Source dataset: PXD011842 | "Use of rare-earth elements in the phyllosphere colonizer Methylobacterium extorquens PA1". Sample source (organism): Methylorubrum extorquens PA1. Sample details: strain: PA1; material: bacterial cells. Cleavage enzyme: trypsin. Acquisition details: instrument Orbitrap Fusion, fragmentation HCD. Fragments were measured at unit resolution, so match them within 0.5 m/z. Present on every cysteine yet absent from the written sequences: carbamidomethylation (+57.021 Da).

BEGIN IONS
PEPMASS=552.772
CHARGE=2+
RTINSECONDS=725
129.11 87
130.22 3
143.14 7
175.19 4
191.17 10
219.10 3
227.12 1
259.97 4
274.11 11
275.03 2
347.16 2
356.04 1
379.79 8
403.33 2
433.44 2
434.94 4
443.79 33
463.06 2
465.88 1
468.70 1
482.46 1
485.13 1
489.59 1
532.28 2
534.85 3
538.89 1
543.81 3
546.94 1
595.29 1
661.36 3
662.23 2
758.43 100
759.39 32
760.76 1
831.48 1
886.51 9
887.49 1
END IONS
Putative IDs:
  SMKPEEEVR (secure, 99%)
Explained intensity: 65% | Neutral mass: 1103.529 Da | Residues whose order the peaks leave open: S1-M2
Labelled peaks:
ion	m/z
y6	758.43
y7^2+	443.79
y6 iso1	759.39
y2	274.11
a2	191.17
y7	886.51
y6^2+	379.79
y7-18^2+	434.94
y1	175.19
b2	219.10
y5	661.36
prec-18^2+	543.81
y3	403.33
y4	532.28
y5 iso1	662.23
y7 iso1	887.49